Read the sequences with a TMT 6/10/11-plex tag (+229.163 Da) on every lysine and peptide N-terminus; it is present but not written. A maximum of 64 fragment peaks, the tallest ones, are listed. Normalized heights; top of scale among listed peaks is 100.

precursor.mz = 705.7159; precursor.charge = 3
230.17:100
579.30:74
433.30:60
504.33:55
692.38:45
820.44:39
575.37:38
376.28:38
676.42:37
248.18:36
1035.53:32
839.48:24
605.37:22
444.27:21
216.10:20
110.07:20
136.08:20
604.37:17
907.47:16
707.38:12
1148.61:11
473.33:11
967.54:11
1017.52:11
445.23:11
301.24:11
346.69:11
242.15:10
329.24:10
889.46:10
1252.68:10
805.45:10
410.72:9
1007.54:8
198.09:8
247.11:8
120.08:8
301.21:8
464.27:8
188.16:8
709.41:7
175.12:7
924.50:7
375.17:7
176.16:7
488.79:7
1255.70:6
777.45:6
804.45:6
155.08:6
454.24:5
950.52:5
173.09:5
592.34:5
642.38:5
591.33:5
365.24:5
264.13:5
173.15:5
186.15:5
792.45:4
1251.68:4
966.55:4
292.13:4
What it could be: {"AYDLQSQIQYTAAGK": 0.99}
Modifications: only the fixed ones | Theoretical neutral mass: 2114.1414 Da | Matched intensity: 68% | Backbone bonds with an ion: 14 of 14 | From protein: Nebulin (NEB, F6U1P4) | Location: 5836-5850 | Species: Equus caballus | Stretches of unproven order: none
Fragment annotation:
230.17:100 <intact tag>
579.30:74 <b3>
433.30:60 <y2>
504.33:55 <y3>
692.38:45 <b4>
820.44:39 <b5>
575.37:38 <y4>
376.28:38 <y1>
676.42:37 <y5>
248.18:36 <none>
1035.53:32 <b7>
839.48:24 <y6>
605.37:22 <none>
444.27:21 <none>
216.10:20 <QS internal>
110.07:20 <none>
136.08:20 <imm(Y)>
604.37:17 <none>
907.47:16 <b6>
707.38:12 <none>
1148.61:11 <b8>
473.33:11 <none>
967.54:11 <y7>
1017.52:11 <b7-H2O>
445.23:11 <none>
301.24:11 <none>
346.69:11 <none>
242.15:10 <LQ internal>
329.24:10 <none>
889.46:10 <b6-H2O>
1252.68:10 <none>
805.45:10 <none>
410.72:9 <none>
1007.54:8 <a7>
198.09:8 <QS-H2O internal>
247.11:8 <none>
120.08:8 <none>
301.21:8 <b1>
464.27:8 <b2>
188.16:8 <none>
709.41:7 <none>
175.12:7 <none>
924.50:7 <none>
375.17:7 <none>
176.16:7 <none>
488.79:7 <none>
1255.70:6 <none>
777.45:6 <none>
804.45:6 <none>
155.08:6 <TA-H2O internal>
454.24:5 <none>
950.52:5 <y7-NH3>
173.09:5 <TA internal>
592.34:5 <none>
642.38:5 <none>
591.33:5 <none>
365.24:5 <none>
264.13:5 <QY-CO internal>
173.15:5 <none>
186.15:5 <none>
792.45:4 <a5>
1251.68:4 <none>
966.55:4 <none>
292.13:4 <QY internal>

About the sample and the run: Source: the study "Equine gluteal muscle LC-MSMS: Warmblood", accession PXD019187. Sample source (organism): Equus caballus. The sample: strain: Warmblood; material: gluteus medius muscle; mixed groups: myofibrillar myopathy and control horses in one TMT10 set; extract: RIPA buffer protein extract, tryptic peptides. The proteins underwent trypsin digestion. Data were collected on Q Exactive HF.